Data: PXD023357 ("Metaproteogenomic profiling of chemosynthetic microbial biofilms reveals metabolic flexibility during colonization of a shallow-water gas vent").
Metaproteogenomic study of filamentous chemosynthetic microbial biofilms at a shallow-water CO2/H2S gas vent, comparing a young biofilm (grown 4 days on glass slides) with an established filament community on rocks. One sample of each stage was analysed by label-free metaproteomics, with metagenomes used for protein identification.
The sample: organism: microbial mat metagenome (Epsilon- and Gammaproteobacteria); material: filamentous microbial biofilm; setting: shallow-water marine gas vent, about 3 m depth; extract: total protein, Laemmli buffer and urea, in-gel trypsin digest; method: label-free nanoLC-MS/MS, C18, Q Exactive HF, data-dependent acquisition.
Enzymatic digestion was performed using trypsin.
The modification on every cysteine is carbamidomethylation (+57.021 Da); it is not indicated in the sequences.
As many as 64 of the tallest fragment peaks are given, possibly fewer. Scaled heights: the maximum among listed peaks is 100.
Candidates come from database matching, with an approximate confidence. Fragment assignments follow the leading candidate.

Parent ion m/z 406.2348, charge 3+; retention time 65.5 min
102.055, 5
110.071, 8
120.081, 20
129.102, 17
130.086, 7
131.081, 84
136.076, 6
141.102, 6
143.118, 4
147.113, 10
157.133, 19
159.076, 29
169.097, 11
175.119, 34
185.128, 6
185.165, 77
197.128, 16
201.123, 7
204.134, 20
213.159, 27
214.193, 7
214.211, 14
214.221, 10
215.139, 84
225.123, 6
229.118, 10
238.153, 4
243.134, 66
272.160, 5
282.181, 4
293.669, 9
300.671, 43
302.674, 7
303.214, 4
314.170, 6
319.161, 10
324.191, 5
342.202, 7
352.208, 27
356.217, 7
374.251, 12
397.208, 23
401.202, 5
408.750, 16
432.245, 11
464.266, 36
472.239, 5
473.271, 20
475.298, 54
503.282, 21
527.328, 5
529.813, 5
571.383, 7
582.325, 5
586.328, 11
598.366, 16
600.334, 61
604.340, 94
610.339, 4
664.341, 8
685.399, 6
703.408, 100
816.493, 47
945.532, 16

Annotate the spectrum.
175.119 is y1, 303.214 is y2, 374.251 is y3, 475.298 is y4, 238.153 is y4(2+), 604.340 is y5, 302.674 is y5(2+), 703.408 is y6, 352.208 is y6(2+), 816.493 is y7, 408.750 is y7(2+), 945.532 is y8, 473.271 is y8(2+), 529.813 is y9(2+), 159.076 is b2, 272.160 is b3, 401.202 is b4, 586.328 is y5-H2O, 293.669 is y5-H2O(2+), 685.399 is y6-H2O, 464.266 is y8-H2O(2+), 131.081 is a2, 157.133 is int. AL-CO, 185.128 is int. AL, 185.165 is int. IV-CO, 201.123 is int. VE-CO, 213.159 is int. IV, 215.139 is int. LE-CO, 225.123 is int. LE-H2O, 229.118 is int. VE, 243.134 is int. LE, 314.170 is int. ALE, 324.191 is int. EIV-H2O, 342.202 is int. EIV, 356.217 is int. LEI, 102.055 is Imm-E

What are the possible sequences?
SALEIVETAKR
Confidence: confident, 99%

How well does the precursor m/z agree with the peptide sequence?
Calc. m/z 406.2347, error +0.2 ppm.

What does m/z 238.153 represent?
Peak m/z 238.153 -> y4(2+): the last 4 residues (TAKR), charge 2+.

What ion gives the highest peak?
Ion y6 is the peak at m/z 703.408: the last 6 residues (VETAKR), charge 1+.